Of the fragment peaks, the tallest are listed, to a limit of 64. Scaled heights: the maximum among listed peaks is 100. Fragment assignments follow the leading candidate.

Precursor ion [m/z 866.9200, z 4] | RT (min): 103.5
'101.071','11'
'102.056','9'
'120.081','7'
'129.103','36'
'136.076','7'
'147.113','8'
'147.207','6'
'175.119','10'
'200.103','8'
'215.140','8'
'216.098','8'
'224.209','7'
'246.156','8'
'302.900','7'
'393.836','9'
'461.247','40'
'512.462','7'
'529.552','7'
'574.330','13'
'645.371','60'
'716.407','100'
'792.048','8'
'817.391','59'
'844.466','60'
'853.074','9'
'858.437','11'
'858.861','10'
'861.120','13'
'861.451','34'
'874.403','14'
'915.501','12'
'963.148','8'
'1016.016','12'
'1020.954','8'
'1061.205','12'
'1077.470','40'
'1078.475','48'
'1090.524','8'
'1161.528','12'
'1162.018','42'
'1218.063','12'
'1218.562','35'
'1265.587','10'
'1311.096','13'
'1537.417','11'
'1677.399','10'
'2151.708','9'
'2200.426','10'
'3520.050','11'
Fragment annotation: y1 +R 175.119 | y2 +A 246.156 | y4 +SQ 461.247 | y5 +L 574.330 | y6 +A 645.371 | y7 +A 716.407 | y8 +Q 844.466 | y9 +A 915.501 | b18++ 1077.470 | b20++ +PA 1161.528 | b21++ +L 1218.063 | int. AQ 200.103 | int. SQ 216.098 | Imm-Q 101.071 | Imm-E 102.056 | Imm-Y 136.076 | b21++ 13C 1218.562
Interpretation: KIYC[+57.0215]VAC[+57.0215]QELDSDVDKDNPALNAQAALSQAR at M+1 - 0.45 / KIYC[+57.0215]VAC[+57.0215]QELDSDVDKDNPALN[+0.9840]AQAALSQAR - 0.40
Observed mass: 3463.651 Da (M+1 peak)

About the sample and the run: The sample is from Homo sapiens. Enzymatic digestion was performed using trypsin. The fragments were produced by HCD.